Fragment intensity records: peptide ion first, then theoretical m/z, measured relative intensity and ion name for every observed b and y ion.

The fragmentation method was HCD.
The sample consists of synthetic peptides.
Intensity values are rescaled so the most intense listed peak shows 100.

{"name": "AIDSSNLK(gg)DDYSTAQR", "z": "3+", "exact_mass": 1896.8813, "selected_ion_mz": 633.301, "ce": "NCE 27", "mzs": [175.119, 185.128, 300.155, 303.178, 363.182, 374.215, 387.187, 474.219, 475.262, 562.294, 587.273, 588.262, 599.278, 655.820, 701.346, 712.842, 725.358, 756.358, 799.874, 840.385, 857.387, 913.929, 943.484, 955.412, 1173.538, 1197.549, 1310.634, 1424.676], "intensities": [8, 37, 14, 8, 2, 16, 2, 1, 26, 57, 1, 3, 17, 15, 6, 13, 25, 18, 25, 26, 100, 3, 1, 61, 3, 26, 5, 1], "ion": ["y1", "b2", "b3", "y2", "y6++", "y3", "b4", "b5", "y4", "y5", "b10++", "b6", "y9++", "y10++", "b7", "y11++", "y6", "y12++", "y13++", "y7", "y14++", "y15++", "b8", "y8", "b10", "y9", "y10", "y11"]}

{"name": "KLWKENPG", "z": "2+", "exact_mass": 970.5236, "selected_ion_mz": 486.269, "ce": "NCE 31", "mzs": [173.092, 242.186, 287.135, 416.178, 428.266, 448.753, 544.273, 556.361, 685.403, 730.352, 799.446, 843.436], "intensities": [100, 7, 7, 3, 11, 3, 16, 4, 5, 42, 18, 17], "ion": ["y2", "b2", "y3", "y4", "b3", "b7++", "y5", "b4", "b5", "y6", "b6", "y7"]}

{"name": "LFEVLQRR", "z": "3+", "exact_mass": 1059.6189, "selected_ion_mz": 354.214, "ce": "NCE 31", "mzs": [175.119, 261.160, 286.685, 331.220, 336.219, 400.741, 459.279, 474.275, 572.363, 671.431], "intensities": [17, 2, 5, 1, 27, 62, 3, 100, 4, 2], "ion": ["y1", "b2", "y4++", "y2", "y5++", "y6++", "y3", "y7++", "y4", "y5"]}

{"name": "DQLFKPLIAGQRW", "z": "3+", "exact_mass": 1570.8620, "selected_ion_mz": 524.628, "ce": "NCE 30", "mzs": [205.097, 244.093, 309.161, 357.177, 361.198, 365.703, 470.772, 489.257, 504.245, 534.819, 546.278, 608.353, 617.315, 664.896, 730.399, 842.477, 843.484, 940.536, 955.561], "intensities": [3, 60, 8, 18, 2, 2, 11, 9, 8, 16, 66, 8, 100, 20, 21, 24, 15, 60, 4], "ion": ["y1", "b2", "y5++", "b3", "y2", "y6++", "y8++", "y3", "b4", "y9++", "y4", "y10++", "y5", "y11++", "y6", "b7", "y7", "y8", "b8"]}

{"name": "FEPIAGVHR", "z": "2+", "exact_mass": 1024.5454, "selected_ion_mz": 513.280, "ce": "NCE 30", "mzs": [175.119, 270.156, 277.118, 312.178, 326.698, 374.171, 375.224, 411.246, 468.268, 539.305, 652.389, 749.442], "intensities": [9, 1, 20, 3, 2, 2, 100, 1, 15, 50, 12, 62], "ion": ["y1", "y5++", "b2", "y2", "y6++", "b3", "y7++", "y3", "y4", "y5", "y6", "y7"]}